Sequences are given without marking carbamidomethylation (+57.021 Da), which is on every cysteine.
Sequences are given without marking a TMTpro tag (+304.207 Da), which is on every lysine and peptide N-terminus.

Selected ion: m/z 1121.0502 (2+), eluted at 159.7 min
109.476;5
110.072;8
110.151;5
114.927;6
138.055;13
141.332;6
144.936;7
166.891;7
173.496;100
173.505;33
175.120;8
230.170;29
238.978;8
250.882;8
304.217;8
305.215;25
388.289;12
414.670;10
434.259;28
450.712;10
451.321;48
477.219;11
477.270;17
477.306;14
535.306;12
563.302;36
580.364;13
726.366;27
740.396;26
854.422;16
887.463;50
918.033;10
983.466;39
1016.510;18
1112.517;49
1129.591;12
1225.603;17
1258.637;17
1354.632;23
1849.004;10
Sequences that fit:
* EEYQEELEFCEK (confidence 99%)
Modifications: only the fixed ones
Elemental formula: C86[13C]14H151N17[15N]4O34S
Calculated mass: 2240.0804 Da
Precursor error: +2.4 ppm
Backbone bonds with an ion: 11 of 11
Protein: Hsp70-binding protein 1 (Hspbp1, Q99P31)
Residues: 330-341
Protein's organism: Mus musculus
Order not fixed by the main ion series: none
Annotated peaks:
* 887.463 = y4+
* 1112.517 = b6+
* 451.321 = y1+
* 983.466 = b5+
* 563.302 = b2+
* 434.259 = b1+
* 726.366 = b3+
* 740.396 = y3+
* 305.215 = intact tag
* 1354.632 = b8+
* 1016.510 = y5+
* 1258.637 = y7+
* 1225.603 = b7+
* 854.422 = b4+
* 580.364 = y2+
* 1129.591 = y6+
* 535.306 = a2+

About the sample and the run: The sample was prepared from Mus musculus. Protein digestion was performed with trypsin. The instrument in this experiment was Orbitrap Fusion; ions were fragmented by HCD.